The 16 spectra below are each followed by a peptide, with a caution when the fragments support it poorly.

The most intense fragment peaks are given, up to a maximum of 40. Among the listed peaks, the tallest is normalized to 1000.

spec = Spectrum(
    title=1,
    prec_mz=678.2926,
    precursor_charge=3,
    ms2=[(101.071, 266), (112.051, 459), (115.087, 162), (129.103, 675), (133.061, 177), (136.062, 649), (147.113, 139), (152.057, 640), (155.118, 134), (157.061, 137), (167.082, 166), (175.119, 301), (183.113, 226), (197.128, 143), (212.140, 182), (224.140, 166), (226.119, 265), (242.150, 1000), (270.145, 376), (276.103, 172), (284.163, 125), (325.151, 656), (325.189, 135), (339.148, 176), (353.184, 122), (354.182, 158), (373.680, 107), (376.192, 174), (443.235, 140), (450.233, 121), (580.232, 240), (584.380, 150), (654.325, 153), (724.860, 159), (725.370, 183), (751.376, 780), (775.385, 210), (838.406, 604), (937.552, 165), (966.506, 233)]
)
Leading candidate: SS[Phospho]LTS[Phospho]GSSSIKSPGFSTSR - 0.20 or S[Phospho]SLTS[Phospho]GSSSIKSPGFSTSR - 0.10 or SS[Phospho]LTSGS[Phospho]SSIKSPGFSTSR - 0.10 or SS[Phospho]LT[Phospho]SGSSSIKSPGFSTSR - 0.05 or another sequence or form - 0.55
Matched peaks (best match):
b2-H3PO4: 157.061
y1: 175.119
b3-H3PO4: 270.145
y7++: 376.192
y4: 450.233
y6: 654.325
y7: 751.376
y8: 838.406
y9: 966.506

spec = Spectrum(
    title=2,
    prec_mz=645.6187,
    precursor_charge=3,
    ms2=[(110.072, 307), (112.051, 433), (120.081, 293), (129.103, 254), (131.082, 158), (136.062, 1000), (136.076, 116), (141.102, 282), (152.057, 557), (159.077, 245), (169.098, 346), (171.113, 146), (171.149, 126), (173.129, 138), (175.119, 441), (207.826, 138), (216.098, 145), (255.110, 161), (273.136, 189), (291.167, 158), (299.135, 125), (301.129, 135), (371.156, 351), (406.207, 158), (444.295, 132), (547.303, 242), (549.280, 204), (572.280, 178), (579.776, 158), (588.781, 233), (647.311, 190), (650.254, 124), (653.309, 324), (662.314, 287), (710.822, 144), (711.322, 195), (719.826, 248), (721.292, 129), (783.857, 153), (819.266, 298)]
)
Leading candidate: [Acetyl]-ADHS[Phospho]ASGAPALSTNIESGK - 0.30 or [Acetyl]-ADHSAS[Phospho]GAPALSTNIESGK - 0.25 or another sequence or form - 0.45
Matched peaks (best match):
imm(H): 110.072
y1-H2O: 129.103
y3: 291.167
b7-H3PO4: 650.254
b8-H3PO4: 721.292
b8: 819.266

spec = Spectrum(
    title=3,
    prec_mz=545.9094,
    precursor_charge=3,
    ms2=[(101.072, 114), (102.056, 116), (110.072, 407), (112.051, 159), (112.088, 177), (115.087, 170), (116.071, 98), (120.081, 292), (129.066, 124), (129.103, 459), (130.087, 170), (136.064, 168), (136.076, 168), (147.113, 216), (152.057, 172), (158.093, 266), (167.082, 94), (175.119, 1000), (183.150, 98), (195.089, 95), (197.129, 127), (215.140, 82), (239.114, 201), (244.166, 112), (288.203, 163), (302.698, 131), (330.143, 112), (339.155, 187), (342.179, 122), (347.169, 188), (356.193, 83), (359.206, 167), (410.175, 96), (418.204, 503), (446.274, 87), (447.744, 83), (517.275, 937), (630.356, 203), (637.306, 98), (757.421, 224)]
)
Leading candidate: KSS[Phospho]ASS[Phospho]LNAIVAGDR - 0.25 or KSSAS[Phospho]S[Phospho]LNAIVAGDR - 0.20 or KS[Phospho]SASS[Phospho]LNAIVAGDR - 0.15 or KSS[Phospho]AS[Phospho]SLNAIVAGDR - 0.15 or another sequence or form - 0.25
Matched peaks (best match):
imm(R-NH3): 112.088
y1-NH3: 158.093
y1: 175.119
y3-NH3: 330.143
y3: 347.169
b4-H3PO4: 356.193
y4: 418.204
y5: 517.275
y6: 630.356

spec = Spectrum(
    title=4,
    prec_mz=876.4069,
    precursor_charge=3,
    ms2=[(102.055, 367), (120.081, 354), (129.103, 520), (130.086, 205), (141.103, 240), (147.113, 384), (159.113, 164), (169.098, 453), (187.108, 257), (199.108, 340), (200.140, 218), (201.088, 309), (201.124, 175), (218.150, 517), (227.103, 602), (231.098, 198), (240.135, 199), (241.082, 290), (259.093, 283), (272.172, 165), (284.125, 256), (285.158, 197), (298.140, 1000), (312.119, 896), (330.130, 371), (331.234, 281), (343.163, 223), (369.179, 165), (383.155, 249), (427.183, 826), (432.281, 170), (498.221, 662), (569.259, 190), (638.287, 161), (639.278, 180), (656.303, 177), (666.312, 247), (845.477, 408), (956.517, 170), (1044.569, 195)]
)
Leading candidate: ASSS[Phospho]ANGVMNINDLEAQGTDLQIAK - 0.35 or ASS[Phospho]SANGVMNINDLEAQGTDLQIAK - 0.30 or AS[Phospho]SSANGVMNINDLEAQGTDLQIAK - 0.25
Protein match: DUF6699 domain-containing protein (NCU05498, Q7S6U1)
Matched peaks (best match):
imm(E): 102.055
y1-H2O: 129.103
y1-NH3: 130.086
y1: 147.113
y2-H2O: 200.140
y2-NH3: 201.124
y2: 218.150
y3: 331.234
b8-H3PO4: 656.303
y8: 845.477
y10: 1044.569

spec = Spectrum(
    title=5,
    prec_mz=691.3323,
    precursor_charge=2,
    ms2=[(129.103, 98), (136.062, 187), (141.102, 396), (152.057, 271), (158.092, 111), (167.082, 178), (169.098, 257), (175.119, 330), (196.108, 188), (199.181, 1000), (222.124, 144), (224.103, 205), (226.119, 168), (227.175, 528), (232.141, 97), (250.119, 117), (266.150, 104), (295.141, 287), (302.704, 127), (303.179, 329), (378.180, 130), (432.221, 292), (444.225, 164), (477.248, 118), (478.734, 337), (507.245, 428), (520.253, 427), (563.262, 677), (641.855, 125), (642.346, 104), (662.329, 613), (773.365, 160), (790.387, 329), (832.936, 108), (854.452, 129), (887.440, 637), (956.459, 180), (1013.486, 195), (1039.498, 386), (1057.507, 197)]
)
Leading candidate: ILTS[Phospho]PQVMEAGR - 0.99
Protein match: C2H2-type domain-containing protein (NCU02994, Q1K941)
Matched peaks:
y1-NH3: 158.092
y1: 175.119
a2: 199.181
PQ internal: 226.119
b2: 227.175
y2: 232.141
y3: 303.179
y4: 432.221
y8++: 444.225
y9-H3PO4++: 478.734
y5: 563.262
prec-H3PO4++: 642.346
y6: 662.329
y7-NH3: 773.365
y7: 790.387
y8: 887.440
y9-H3PO4: 956.459
y10-H3PO4: 1057.507

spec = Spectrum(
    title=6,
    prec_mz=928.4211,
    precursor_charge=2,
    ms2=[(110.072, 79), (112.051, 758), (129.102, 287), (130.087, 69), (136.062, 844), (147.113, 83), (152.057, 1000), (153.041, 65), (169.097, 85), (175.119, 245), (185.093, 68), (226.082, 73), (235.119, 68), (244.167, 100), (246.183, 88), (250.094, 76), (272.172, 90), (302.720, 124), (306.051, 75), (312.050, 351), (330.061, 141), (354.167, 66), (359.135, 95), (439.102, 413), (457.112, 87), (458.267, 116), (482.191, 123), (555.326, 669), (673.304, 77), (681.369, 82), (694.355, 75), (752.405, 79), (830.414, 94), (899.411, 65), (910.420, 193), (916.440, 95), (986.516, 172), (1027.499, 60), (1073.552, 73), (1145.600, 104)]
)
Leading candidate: ELEANQSPHAGS[Phospho]PPSVR - 0.90
Protein match: DUF8035 domain-containing protein (NCU09502, Q7S1G9)
Matched peaks:
imm(H): 110.072
y1: 175.119
b3-H2O: 354.167
y4: 458.267
y5: 555.326
y7-H3PO4: 681.369
y8-H3PO4: 752.405
y10-H3PO4: 986.516
y11-H3PO4: 1073.552

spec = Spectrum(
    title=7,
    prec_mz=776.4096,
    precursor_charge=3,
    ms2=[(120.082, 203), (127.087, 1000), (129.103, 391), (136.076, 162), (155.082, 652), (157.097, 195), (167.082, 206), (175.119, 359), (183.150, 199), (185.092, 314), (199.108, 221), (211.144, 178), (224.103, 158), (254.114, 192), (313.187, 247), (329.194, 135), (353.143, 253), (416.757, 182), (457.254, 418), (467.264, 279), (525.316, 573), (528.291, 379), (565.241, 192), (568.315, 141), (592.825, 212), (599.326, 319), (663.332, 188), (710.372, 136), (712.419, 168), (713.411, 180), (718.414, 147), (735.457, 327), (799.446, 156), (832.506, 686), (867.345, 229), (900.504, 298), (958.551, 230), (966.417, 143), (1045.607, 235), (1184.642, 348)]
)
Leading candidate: GPPTGPSKPLLPEGS[Phospho]PPIPVGPR - 0.90
Protein match: SANT domain-containing protein (NCU10346, V5IN25)
Matched peaks:
a2: 127.087
VG-CO internal: 129.103
b2: 155.082
VG internal: 157.097
PS-H2O internal: 167.082
y1: 175.119
PL-CO internal: 183.150
PS internal: 185.092
PT internal: 199.108
PL internal: 211.144
PSK internal: 313.187
y3: 329.194
y8++: 416.757
y5: 525.316
PTGPSK internal: 568.315
y12-H3PO4++: 592.825
y7: 735.457
y8: 832.506
y10-H3PO4: 958.551
b11: 1045.607
y12-H3PO4: 1184.642

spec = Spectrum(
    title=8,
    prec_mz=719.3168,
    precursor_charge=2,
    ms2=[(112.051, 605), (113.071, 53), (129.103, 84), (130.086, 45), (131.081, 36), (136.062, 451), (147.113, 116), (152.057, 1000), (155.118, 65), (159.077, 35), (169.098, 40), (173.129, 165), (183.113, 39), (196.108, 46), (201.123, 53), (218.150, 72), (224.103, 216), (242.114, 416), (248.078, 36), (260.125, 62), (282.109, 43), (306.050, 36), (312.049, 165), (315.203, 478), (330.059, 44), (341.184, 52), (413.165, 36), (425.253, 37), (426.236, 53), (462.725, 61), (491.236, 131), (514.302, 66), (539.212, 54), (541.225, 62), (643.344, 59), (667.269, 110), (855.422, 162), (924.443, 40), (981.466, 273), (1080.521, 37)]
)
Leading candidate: ASTVGS[Phospho]PDEAQPAK - 0.99
Protein match: RanBD1 domain-containing protein (NCU06644, Q1K6W4)
Matched peaks:
y1-H2O: 129.103
y1-NH3: 130.086
a2: 131.081
y1: 147.113
b2: 159.077
y2-NH3: 201.123
y2: 218.150
b3-H2O: 242.114
b3: 260.125
y3: 315.203
b4-H2O: 341.184
PDEA internal: 413.165
y4-H2O: 425.253
y4-NH3: 426.236
y9-H3PO4++: 462.725
y10-H3PO4++: 491.236
y5: 514.302
PDEAQ internal: 541.225
y6: 643.344
y8: 855.422
y9-H3PO4: 924.443
y10-H3PO4: 981.466

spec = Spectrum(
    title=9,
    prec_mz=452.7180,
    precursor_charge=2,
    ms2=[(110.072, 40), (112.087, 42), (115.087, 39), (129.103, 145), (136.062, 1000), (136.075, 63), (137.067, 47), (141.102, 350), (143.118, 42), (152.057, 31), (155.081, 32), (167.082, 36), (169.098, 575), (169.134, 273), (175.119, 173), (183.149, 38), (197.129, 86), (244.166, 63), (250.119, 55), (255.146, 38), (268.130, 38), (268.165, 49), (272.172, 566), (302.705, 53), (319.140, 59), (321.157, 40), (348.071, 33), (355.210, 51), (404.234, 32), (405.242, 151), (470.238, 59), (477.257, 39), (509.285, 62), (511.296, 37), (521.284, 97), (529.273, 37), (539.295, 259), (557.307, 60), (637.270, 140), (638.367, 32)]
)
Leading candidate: APVPST[Phospho]PR - 0.95
Protein match: PHD finger domain-containing protein (NCU00045, Q7RWS7)
Matched peaks:
imm(R-NH3): 112.087
a2: 141.102
b2: 169.098
PV-CO internal: 169.134
y1: 175.119
PV internal: 197.129
y2-NH3: 255.146
b3: 268.165
y2: 272.172
y5++: 319.140
y3-H3PO4: 355.210
y5-H3PO4: 539.295
y5: 637.270
y6-H3PO4: 638.367

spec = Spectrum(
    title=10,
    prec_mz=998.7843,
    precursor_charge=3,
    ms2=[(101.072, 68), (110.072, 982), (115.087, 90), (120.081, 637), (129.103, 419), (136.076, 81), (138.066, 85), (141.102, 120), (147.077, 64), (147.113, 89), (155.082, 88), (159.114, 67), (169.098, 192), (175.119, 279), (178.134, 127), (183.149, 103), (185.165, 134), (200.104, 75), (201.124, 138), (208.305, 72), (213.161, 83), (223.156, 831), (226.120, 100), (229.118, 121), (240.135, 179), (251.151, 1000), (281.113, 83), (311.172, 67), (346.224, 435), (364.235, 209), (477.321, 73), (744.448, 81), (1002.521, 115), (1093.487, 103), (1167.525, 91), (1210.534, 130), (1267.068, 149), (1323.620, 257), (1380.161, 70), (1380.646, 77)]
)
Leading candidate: HLILSFPERDDES[Phospho]EEDEEAQSAVLR - 0.65 or HLILS[Phospho]FPERDDESEEDEEAQSAVLR - 0.25
Protein match: 5'-3' exoribonuclease 1 (NCU06678, Q7S7J5)
Matched peaks (best match):
imm(Q): 101.072
imm(H): 110.072
imm(F): 120.081
y1: 175.119
VL-CO internal: 185.165
AQ internal: 200.104
LS internal: 201.124
VL internal: 213.161
a2: 223.156
b2: 251.151
b3-H2O: 346.224
b3: 364.235
b4: 477.321
y7: 744.448
y9: 1002.521
y19-H3PO4++: 1093.487
y21-H3PO4++: 1210.534
y22-H3PO4++: 1267.068
y23-H3PO4++: 1323.620
y24-H3PO4++: 1380.161

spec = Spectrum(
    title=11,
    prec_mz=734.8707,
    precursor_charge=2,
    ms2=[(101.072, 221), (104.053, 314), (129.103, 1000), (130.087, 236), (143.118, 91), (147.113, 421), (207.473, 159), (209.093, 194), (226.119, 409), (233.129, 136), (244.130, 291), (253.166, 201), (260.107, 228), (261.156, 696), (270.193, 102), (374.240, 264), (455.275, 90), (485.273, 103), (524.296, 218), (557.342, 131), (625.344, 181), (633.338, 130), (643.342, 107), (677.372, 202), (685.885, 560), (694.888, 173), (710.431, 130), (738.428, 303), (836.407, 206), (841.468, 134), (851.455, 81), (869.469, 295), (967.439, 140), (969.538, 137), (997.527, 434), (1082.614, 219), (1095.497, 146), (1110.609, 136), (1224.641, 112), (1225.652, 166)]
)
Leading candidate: IRANS[Phospho]TIMQLNK - 0.90 or IRANST[Phospho]IMQLNK - 0.10
Protein match: Pyruvate carboxylase (suc, Q7SHV6)
Matched peaks (best match):
imm(Q): 101.072
imm(M): 104.053
y1-H2O: 129.103
y1-NH3: 130.087
y1: 147.113
y2-NH3: 244.130
b2-NH3: 253.166
MQ internal: 260.107
y2: 261.156
b2: 270.193
y3: 374.240
b4: 455.275
y4-NH3: 485.273
b5-H3PO4: 524.296
b6-H3PO4: 625.344
y5: 633.338
prec-H3PO4++: 685.885
b7-H3PO4: 738.428
b7: 836.407
b8-H3PO4: 869.469
b8: 967.439
b9-H3PO4: 997.527
b9: 1095.497
b10-H3PO4: 1110.609
b11-H3PO4: 1224.641
b11-H3PO4 isotope: 1225.652

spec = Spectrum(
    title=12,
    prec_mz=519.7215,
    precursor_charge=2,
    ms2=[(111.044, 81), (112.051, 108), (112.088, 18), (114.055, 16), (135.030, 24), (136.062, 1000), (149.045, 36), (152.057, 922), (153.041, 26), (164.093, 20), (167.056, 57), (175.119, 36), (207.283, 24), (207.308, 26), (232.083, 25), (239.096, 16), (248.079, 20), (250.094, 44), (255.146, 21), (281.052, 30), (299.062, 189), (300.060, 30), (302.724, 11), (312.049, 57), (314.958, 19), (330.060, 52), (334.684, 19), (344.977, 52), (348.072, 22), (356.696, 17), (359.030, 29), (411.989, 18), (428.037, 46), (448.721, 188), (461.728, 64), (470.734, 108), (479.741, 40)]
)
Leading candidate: [Acetyl]-ADRGTS[Phospho]GPR - 0.60 or [Acetyl]-ADRGT[Phospho]SGPR - 0.30
Protein match: Small ribosomal subunit protein uS5 (NCU06047, Q7S503)
Matched peaks (best match):
imm(R-NH3): 112.088
b1: 114.055
y1: 175.119
y2-NH3: 255.146
y7-H3PO4++: 356.696
prec-H3PO4++: 470.734

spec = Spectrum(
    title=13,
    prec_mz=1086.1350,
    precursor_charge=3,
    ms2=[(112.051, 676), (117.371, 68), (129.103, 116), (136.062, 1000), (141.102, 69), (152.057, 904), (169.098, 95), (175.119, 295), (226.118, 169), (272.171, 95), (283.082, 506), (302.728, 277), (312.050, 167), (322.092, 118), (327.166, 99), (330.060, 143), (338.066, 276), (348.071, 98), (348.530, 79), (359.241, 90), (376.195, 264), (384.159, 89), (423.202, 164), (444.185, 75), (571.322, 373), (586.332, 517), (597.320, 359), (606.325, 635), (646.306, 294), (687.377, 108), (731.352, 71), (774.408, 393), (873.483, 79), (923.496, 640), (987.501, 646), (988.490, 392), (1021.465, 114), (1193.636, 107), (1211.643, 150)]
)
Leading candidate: not identified

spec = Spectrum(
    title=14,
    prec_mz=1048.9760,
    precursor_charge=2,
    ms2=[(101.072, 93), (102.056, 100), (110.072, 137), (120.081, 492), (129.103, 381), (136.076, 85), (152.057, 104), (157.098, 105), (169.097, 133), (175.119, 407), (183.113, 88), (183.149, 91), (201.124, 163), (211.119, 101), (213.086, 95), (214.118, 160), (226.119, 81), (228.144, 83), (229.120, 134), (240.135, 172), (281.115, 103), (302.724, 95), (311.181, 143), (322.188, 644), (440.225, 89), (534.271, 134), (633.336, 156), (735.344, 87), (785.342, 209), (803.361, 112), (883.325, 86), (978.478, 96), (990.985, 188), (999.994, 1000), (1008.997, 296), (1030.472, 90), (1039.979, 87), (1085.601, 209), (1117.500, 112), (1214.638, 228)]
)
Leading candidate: ART[Phospho]EETDEPLLELSNSGR - 0.85 or ARTEET[Phospho]DEPLLELSNSGR - 0.05
Protein match: AAA+ ATPase domain-containing protein (NCU06484, Q7RYJ0)
Matched peaks (best match):
imm(E): 102.056
y1: 175.119
b2-NH3: 211.119
b2: 228.144
b3-H3PO4: 311.181
b4-H3PO4: 440.225
y6: 633.336
b7-H3PO4: 785.342
b7: 883.325
prec-H3PO4++: 999.994
prec-H2O++: 1039.979
y10: 1085.601
y11: 1214.638

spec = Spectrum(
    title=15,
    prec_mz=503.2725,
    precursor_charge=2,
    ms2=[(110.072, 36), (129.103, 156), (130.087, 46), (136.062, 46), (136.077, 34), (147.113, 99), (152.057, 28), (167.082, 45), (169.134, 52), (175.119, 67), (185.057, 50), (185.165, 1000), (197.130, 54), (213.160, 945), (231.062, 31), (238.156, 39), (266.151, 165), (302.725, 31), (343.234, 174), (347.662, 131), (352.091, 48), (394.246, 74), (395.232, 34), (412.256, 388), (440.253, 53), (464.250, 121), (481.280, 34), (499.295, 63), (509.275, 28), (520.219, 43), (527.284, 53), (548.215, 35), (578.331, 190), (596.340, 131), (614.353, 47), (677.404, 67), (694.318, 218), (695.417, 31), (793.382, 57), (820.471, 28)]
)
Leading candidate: VLVPSS[Phospho]PVK - 0.85 or VLVPS[Phospho]SPVK - 0.15
Protein match: non-specific serine/threonine protein kinase (stk-6, V5IQF9)
Matched peaks (best match):
y1-H2O: 129.103
y1-NH3: 130.087
y1: 147.113
VP-CO internal: 169.134
a2: 185.165
VP internal: 197.130
b2: 213.160
y3: 343.234
y6++: 347.662
PSS[Phospho] internal: 352.091
y4-H3PO4: 412.256
PSS[Phospho]PV internal: 548.215
y6-H3PO4: 596.340
y6: 694.318
y7: 793.382

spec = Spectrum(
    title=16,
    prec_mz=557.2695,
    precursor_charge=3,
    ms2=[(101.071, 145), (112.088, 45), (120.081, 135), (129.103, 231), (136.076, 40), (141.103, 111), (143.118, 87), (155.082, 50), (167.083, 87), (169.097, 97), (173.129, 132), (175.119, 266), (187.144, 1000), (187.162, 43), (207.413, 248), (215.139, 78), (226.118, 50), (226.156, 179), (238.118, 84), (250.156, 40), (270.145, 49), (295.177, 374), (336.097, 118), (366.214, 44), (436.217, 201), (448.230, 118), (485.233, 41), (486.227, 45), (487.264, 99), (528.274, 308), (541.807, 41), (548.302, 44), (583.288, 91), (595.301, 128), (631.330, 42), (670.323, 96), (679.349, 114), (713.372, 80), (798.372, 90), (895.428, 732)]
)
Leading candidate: TLPAS[Phospho]PKPGASFSSSR - 0.99
Protein match: Uncharacterized protein (NCU04732, Q7S6H3)
Matched peaks:
imm(R-NH3): 112.088
imm(F): 120.081
PA-CO internal: 141.103
PG internal: 155.082
PA internal: 169.097
y1: 175.119
a2: 187.144
b2: 215.139
PGA internal: 226.118
PK internal: 226.156
PAS[Phospho] internal: 336.097
y4: 436.217
y5: 583.288
y12-H3PO4++: 595.301
y6: 670.323
y14-H3PO4++: 679.349
y8: 798.372
y9: 895.428

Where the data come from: Sample origin: Neurospora crassa. Protein digestion was performed with trypsin. Tandem mass spectra were obtained on Q Exactive.